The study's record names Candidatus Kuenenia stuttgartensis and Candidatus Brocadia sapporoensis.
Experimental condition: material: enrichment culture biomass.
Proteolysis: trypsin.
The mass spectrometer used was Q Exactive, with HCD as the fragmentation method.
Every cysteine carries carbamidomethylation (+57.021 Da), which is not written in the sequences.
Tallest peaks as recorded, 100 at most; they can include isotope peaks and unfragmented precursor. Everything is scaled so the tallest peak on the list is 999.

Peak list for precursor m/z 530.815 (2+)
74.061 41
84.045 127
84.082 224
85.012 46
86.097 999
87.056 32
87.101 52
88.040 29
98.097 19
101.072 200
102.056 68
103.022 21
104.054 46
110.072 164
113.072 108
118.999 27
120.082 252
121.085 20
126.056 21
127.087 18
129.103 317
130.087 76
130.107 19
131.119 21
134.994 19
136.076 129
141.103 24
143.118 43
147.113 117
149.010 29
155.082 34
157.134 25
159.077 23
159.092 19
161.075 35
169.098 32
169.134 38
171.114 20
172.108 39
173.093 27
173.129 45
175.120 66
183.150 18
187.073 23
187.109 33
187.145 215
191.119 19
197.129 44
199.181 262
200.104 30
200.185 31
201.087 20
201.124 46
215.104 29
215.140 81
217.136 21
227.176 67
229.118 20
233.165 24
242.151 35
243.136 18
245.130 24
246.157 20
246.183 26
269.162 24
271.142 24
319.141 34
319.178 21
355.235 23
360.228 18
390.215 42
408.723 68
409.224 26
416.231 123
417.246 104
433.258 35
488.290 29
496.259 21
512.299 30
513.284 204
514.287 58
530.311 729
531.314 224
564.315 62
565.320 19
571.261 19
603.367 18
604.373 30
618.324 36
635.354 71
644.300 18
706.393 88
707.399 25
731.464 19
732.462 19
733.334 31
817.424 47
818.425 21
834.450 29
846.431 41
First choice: LLQAAFGNVK
Assignment confidence: 99%
PTMs: none
Molecular formula: C49H81N13O13
Calculated monoisotopic mass: 1059.6077 Da
Cleavages seen: 8 of 9
Neutral mass: 1059.615 Da
Stretches of unproven order: none
Peaks accounted for: imm. Q-NH3 at 84.045 | imm. K-NH3 at 84.082 | imm. L/I at 86.097 | imm. N at 87.056 | imm. L/I M+1 at 87.101 | imm. Q at 101.072 | imm. F at 120.082 | imm. F M+1 at 121.085 | y1-H2O at 129.103 | y1-NH3 at 130.087 | y1-H2O M+1 at 130.107 | y1 at 147.113 | a2 at 199.181 | a2 M+1 at 200.185 | b2 at 227.176 | y2 at 246.183 | internal QAA at 271.142 | internal FGN at 319.141 | b3 at 355.235 | y3 at 360.228 | y4 at 417.246 | y5 at 564.315 | y5 M+1 at 565.320 | y6-NH3 at 618.324 | y6 at 635.354 | y7 at 706.393 | y7 M+1 at 707.399 | y8-NH3 at 817.424 | y8-NH3 M+1 at 818.425 | y8 at 834.450